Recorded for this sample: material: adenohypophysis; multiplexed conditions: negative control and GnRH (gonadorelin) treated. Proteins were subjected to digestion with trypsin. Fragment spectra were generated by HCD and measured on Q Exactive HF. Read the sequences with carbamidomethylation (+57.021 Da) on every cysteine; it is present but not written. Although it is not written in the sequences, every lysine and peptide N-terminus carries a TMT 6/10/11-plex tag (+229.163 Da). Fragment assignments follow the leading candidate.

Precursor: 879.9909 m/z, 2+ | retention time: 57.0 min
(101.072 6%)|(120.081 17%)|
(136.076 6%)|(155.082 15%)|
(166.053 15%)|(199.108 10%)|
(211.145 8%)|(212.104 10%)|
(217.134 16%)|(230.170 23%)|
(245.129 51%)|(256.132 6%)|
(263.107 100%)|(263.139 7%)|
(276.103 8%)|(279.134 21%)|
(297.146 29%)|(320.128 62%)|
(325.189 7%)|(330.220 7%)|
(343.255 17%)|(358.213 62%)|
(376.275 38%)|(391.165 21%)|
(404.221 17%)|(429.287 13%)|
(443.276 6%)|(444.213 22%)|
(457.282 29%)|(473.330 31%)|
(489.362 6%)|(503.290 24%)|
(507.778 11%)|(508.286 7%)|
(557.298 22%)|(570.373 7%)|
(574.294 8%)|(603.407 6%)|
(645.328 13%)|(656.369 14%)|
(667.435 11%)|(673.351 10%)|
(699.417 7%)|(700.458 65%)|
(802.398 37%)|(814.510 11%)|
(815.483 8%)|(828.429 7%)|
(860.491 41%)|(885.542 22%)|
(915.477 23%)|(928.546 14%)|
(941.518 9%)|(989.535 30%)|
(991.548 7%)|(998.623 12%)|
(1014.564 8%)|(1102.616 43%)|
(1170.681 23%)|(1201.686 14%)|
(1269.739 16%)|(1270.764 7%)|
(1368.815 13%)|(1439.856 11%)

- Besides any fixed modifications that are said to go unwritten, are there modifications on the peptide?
  Yes. Reportable: oxidation on M15.

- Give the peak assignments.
  120.081  Imm-F
166.053  y1
199.108  y2-CH4SO
230.170  whole tag
256.132  y3-CH4SO
263.107  y2
320.128  y3
325.189  int. PNI
343.255  b1
391.165  y4
667.435  b4
814.510  b5
885.542  b6
998.623  b7
1170.681  b9
1269.739  b10
1368.815  b11
1439.856  b12

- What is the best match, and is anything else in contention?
  IPNIFAIGDVVAGPM(ox) - 98%

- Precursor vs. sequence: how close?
  The computed m/z is 879.9867; the error is therefore +4.8 ppm.